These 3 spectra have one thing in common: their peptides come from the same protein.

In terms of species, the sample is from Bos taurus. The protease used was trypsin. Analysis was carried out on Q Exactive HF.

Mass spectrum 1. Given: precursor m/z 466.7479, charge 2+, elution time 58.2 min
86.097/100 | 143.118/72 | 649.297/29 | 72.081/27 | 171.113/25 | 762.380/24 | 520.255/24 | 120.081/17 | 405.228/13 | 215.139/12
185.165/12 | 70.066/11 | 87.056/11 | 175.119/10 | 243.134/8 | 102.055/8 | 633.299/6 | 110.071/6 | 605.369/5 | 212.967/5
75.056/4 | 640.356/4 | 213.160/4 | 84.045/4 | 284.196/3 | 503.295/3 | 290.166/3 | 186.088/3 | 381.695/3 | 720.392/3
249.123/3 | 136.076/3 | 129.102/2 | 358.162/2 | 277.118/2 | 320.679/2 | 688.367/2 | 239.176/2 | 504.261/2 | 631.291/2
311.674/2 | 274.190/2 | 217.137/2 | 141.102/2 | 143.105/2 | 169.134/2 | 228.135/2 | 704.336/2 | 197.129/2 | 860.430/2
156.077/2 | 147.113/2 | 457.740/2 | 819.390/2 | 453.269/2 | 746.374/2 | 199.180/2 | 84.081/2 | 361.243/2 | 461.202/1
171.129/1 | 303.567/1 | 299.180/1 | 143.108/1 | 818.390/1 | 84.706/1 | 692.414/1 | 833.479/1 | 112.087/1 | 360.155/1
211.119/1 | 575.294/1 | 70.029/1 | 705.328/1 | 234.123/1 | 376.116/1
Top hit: GILEDMVR
Confidence: 99%
Fragment annotation: {"72.081": "imm V", "84.045": "imm E-H2O", "86.097": "imm L/I", "102.055": "imm E", "112.087": "imm R-NH3", "143.118": "a2", "171.113": "b2", "175.119": "y1", "215.139": "LE-CO internal", "243.134": "LE internal", "274.190": "y2", "284.196": "b3", "358.162": "LED internal", "376.116": "EDM internal", "381.695": "y6²⁺", "405.228": "y3", "457.740": "precursor-H2O²⁺", "520.255": "y4", "631.291": "y5-H2O", "649.297": "y5", "762.380": "y6"}

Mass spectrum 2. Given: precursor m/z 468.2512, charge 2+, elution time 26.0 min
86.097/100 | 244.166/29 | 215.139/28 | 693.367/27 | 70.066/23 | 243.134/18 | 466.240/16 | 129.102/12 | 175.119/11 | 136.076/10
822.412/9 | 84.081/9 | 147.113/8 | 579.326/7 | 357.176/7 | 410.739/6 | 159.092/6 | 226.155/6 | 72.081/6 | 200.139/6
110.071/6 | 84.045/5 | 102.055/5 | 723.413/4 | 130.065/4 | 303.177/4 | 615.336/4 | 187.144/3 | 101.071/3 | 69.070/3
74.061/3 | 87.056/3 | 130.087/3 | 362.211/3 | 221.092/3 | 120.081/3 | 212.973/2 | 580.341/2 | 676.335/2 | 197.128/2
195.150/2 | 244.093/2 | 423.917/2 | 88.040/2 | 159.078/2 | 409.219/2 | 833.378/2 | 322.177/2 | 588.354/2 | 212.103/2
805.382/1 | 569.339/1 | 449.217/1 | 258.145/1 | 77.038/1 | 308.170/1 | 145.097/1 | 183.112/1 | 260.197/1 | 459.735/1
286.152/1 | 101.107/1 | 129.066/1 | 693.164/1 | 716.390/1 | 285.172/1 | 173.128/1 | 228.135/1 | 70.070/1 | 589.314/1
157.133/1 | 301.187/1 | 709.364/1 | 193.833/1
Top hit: IENIYQR
Confidence: 99%
Fragment annotation: {"84.045": "imm E-H2O", "86.097": "imm L/I", "87.056": "imm N", "101.071": "imm Q", "102.055": "imm E", "136.076": "imm Y", "175.119": "y1", "200.139": "NI-CO internal", "215.139": "a2", "228.135": "NI internal", "243.134": "b2", "244.093": "EN internal", "286.152": "y2-NH3", "303.177": "y2", "357.176": "b3", "449.217": "y3-NH3", "459.735": "precursor-NH3²⁺", "466.240": "y3", "579.326": "y4", "676.335": "y5-NH3", "693.367": "y5", "805.382": "y6-NH3", "822.412": "y6"}

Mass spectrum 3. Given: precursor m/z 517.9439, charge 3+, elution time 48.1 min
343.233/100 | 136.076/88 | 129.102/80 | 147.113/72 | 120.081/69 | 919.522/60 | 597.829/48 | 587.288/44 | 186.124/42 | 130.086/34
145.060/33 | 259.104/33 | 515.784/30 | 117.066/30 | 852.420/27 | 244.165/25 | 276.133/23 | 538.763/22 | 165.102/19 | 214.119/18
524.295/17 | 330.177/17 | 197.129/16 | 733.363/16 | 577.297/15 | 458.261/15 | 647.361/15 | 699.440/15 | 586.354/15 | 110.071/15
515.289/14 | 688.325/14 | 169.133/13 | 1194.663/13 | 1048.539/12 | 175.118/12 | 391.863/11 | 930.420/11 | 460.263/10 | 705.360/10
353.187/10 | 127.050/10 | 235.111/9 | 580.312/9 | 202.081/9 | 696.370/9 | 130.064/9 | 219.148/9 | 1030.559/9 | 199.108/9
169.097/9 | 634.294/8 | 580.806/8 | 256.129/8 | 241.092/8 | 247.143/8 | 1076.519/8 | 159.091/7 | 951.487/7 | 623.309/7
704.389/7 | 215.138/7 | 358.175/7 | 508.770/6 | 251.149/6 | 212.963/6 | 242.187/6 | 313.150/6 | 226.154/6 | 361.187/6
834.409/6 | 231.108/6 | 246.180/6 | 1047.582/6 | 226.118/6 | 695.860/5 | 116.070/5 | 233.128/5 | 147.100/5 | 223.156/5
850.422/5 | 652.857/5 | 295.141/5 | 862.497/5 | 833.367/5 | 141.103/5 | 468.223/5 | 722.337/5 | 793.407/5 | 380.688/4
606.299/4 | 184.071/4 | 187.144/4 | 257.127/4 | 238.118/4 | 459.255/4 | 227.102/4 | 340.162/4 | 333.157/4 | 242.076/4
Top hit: GSNVFQGYLKDPVK
Confidence: 99%
Fragment annotation: {"117.066": "a2", "120.081": "imm F", "127.050": "b2-H2O", "129.102": "y1-H2O", "130.086": "y1-NH3", "136.076": "imm Y", "145.060": "b2", "147.113": "y1", "169.133": "PV-CO internal", "184.071": "SN-H2O internal", "186.124": "NV-CO internal", "197.129": "PV internal", "202.081": "SN internal", "214.119": "NV internal", "219.148": "VF-CO internal", "231.108": "a3", "241.092": "b3-H2O", "242.076": "b3-NH3", "242.187": "LK internal", "246.180": "y2", "247.143": "VF internal", "259.104": "b3", "276.133": "FQ internal", "330.177": "a4", "333.157": "FQG internal", "340.162": "b4-H2O", "343.233": "y3", "358.175": "b4", "361.187": "NVF internal", "458.261": "y4", "460.263": "y8²⁺", "515.289": "y9-H2O²⁺", "515.784": "y9-NH3²⁺", "524.295": "y9²⁺", "586.354": "y5", "597.829": "y10²⁺", "647.361": "y11²⁺", "699.440": "y6", "704.389": "y12²⁺", "862.497": "y7", "919.522": "y8", "1030.559": "y9-NH3", "1047.582": "y9", "1194.663": "y10"}

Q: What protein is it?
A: Long-chain-fatty-acid--CoA ligase (ACSL1, A0AAA9TPD6).

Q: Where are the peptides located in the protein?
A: GSNVFQGYLKDPVK (583-596), IENIYQR (644-650), GILEDMVR (704-711).

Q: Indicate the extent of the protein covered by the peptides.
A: The peptides include 29 of the 769 residues of the protein (4%).